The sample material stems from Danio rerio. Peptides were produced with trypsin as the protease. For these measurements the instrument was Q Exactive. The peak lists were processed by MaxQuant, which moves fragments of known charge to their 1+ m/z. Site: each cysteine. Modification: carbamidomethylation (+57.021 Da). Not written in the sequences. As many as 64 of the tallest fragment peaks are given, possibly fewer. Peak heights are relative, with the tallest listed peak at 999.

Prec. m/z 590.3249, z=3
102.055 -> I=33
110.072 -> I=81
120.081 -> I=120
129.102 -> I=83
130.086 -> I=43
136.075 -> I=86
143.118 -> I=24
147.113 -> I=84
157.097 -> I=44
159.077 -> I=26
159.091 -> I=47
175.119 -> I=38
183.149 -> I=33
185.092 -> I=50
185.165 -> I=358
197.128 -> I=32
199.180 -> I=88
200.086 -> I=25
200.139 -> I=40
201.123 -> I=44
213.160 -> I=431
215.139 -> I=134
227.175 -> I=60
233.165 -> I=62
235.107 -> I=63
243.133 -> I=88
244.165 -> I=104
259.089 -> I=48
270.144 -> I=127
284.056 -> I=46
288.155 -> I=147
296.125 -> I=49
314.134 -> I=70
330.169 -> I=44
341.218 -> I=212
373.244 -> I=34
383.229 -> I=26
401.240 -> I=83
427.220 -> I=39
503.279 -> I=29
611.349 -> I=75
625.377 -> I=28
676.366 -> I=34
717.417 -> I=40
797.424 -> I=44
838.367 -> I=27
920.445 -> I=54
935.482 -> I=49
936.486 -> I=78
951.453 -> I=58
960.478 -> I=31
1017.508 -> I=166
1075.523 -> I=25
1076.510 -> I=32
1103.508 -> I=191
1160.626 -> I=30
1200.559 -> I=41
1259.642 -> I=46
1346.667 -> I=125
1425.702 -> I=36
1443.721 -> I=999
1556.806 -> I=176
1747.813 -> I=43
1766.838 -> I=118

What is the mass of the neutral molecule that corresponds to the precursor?
1767.953 Da, i.e. (m/z − 1.00728) × 3.

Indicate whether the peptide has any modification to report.
The answer is no.

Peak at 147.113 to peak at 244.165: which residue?
The gap comes to 97.052. The residue that fits is proline (P), residue mass 97.053.

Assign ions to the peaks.
m/z 147.113: y_1
m/z 244.165: y_2
m/z 341.218: y_3
m/z 625.377: y_6
m/z 797.424: y_8
m/z 1017.508: y_10
m/z 1259.642: y_12
m/z 1346.667: y_13
m/z 1443.721: y_14
m/z 1556.806: y_15
m/z 213.160: b_2
m/z 129.102: y_1-H2O
m/z 130.086: y_1-NH3
m/z 1425.702: y_14-H2O
m/z 185.165: a_2
m/z 157.097: int. PS-CO
m/z 185.092: int. PS
m/z 215.139: int. EL-CO
m/z 243.133: int. EL
m/z 296.125: int. PSE-H2O
m/z 314.134: int. PSE
m/z 427.220: int. IPSE
m/z 102.055: immonium E
m/z 136.075: immonium Y

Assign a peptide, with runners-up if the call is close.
{"LVIPSELGYGDRGAPPK": "very strong"}

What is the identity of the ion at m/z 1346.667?
The peak at m/z 1346.667 comes from y_13, that is, the last 13 residues (SELGYGDRGAPPK), charge 1+.